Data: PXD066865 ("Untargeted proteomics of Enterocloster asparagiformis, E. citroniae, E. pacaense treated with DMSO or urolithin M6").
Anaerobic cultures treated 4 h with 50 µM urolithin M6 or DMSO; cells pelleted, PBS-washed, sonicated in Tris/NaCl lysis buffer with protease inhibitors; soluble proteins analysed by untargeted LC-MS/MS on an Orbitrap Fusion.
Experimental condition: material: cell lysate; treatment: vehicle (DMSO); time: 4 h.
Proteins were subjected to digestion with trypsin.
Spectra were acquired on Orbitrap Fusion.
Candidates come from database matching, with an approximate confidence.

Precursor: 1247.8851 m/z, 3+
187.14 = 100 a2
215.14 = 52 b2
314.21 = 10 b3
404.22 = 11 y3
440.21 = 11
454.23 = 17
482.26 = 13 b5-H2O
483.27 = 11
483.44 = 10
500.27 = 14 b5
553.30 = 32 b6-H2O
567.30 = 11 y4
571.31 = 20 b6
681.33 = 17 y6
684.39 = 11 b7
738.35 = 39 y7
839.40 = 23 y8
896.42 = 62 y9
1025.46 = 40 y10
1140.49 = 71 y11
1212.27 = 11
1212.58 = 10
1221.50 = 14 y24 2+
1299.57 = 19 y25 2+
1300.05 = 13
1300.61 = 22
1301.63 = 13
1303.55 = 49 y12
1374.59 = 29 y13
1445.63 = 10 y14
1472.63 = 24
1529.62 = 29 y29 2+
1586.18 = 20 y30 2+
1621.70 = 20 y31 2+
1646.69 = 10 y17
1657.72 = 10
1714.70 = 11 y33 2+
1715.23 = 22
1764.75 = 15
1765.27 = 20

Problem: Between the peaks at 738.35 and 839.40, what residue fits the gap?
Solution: Gap: 101.05 | Match: threonine (T) | Residue mass: 101.05

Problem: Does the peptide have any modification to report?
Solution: No.

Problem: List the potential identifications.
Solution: TIVDAALDTEDRPDGFDTYGSGAAYDEGTGGGYTQR - 99%

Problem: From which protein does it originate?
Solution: DUF1700 domain-containing protein (ABID13_003166, A0A3E2VJQ0, Enterocloster citroniae), residues 60 to 95.

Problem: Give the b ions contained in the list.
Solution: b2, b3, b5, b6 and b7.

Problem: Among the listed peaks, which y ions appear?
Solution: y3, y4, y6, y7, y8, y9, y10, y11, y12, y13, y14, y17, y24, y25, y29, y30, y31 and y33.

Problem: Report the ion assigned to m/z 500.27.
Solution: The ion b5 gives the peak at m/z 500.27; it corresponds to the first 5 residues (TIVDA), charge 1+.